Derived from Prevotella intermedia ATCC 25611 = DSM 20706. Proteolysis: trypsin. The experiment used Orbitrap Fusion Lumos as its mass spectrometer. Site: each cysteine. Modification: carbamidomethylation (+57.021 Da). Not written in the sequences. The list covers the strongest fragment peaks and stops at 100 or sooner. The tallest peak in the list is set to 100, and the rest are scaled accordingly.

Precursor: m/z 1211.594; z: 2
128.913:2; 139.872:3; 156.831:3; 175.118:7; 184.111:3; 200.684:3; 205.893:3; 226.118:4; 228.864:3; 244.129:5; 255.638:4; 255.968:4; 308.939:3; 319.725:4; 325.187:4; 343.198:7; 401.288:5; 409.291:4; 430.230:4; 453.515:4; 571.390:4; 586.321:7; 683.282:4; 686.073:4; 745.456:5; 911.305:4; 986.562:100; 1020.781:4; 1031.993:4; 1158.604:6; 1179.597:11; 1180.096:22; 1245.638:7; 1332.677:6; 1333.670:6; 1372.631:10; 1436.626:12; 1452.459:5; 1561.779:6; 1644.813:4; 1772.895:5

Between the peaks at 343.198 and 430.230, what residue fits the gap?
Taking the difference yields 87.032, in agreement with serine (S), residue mass 87.032.

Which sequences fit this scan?
N(+0.98)KVSGVQM(+15.99)TQSSGDPGSSSGILIR
Confidence: confident

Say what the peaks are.
986.562 (y10), 1180.096 (p-CH4SO^2 iso1), 1436.626 (b14), 1179.597 (p-CH4SO^2), 1372.631 (b14-CH4SO), 343.198 (b3), 586.321 (b6), 1245.638 (y13), 175.118 (y1), 1561.779 (y16), 1333.670 (y14 iso1), 1332.677 (y14), 1158.604 (y12), 401.288 (y3), 745.456 (y7), 244.129 (b2), 1644.813 (y17-CH4SO), 226.118 (b2-H2O), 325.187 (b3-H2O), 571.390 (y5), 430.230 (b4), 1031.993 (y21-NH3^2)

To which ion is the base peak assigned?
At m/z 986.562: y10, corresponding to the last 10 residues (PGSSSGILIR), charge 1+.

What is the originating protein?
SusC/RagA family protein (CTM46_02920, A0A2D3LIW4), residues 141 to 164; it is shared, with other genes numbering 8.

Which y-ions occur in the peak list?
y1, y3, y5, y7, y10, y12, y13, y14 and y16.